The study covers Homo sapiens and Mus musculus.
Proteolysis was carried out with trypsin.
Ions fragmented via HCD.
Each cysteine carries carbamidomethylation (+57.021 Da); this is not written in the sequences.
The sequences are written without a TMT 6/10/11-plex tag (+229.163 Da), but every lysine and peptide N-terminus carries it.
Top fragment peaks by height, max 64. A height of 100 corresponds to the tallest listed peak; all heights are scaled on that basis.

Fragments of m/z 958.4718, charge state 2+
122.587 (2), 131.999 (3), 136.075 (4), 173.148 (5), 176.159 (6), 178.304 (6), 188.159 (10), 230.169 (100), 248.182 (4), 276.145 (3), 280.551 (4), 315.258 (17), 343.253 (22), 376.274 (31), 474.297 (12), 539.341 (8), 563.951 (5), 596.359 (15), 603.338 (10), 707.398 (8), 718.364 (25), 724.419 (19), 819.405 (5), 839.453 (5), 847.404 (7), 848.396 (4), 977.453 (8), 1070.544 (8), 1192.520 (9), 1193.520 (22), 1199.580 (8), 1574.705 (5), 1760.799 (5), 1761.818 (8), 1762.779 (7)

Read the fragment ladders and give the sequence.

The neutral mass is 1914.929 Da for the 2+ precursor at m/z 958.4718.

We read the y series from the C-terminus, starting from water plus a proton (19.018):
y1 376.274: +357.256 = K(+229.16)
y2 539.341: +163.067 = Y
y3 596.359: +57.018 = G
y4 724.419: +128.060 = Q
y5 839.453: +115.034 = D
Last y -> MH+ (whole peptide): 1076.48 = an unassigned stretch

With a proton (1.007) as the starting point, the b ladder from the N-terminus reads:
b1 343.253: +342.246 = L/I with the terminal +229.16
b2 474.297: +131.044 = M
b3 603.338: +129.041 = E
b4 718.364: +115.026 = D
b5 847.404: +129.040 = E
b? 1192.520: +345.116 = an unassigned stretch

Given the precursor mass, the b ion at 847.404 and the y ion at 839.453 break bonds that are 230.09 apart: maybe E + T; order not shown

Combined: LMEDE<gap 230.09>DQGYK. These steps give only the mass of each gap. L stands for leucine or isoleucine, which have the same mass.

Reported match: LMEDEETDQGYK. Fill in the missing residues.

230.09: ET, 230.090 by calculation
Its calculated mass is 1914.929 Da, and the precursor gives 1914.929.

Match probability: 99%
Peak labels:
y1 +K: 376.274
y2 +Y: 539.341
y3 +G: 596.359
y4 +Q: 724.419
y5 +D: 839.453
b1 +L: 343.253
b2 +M: 474.297
b3 +E: 603.338
b4 +D: 718.364
b5 +E: 847.404
b8 +ETD: 1192.520
y4-NH3: 707.398
a1: 315.258
a5: 819.405
Imm-Y: 136.075
intact tag: 230.169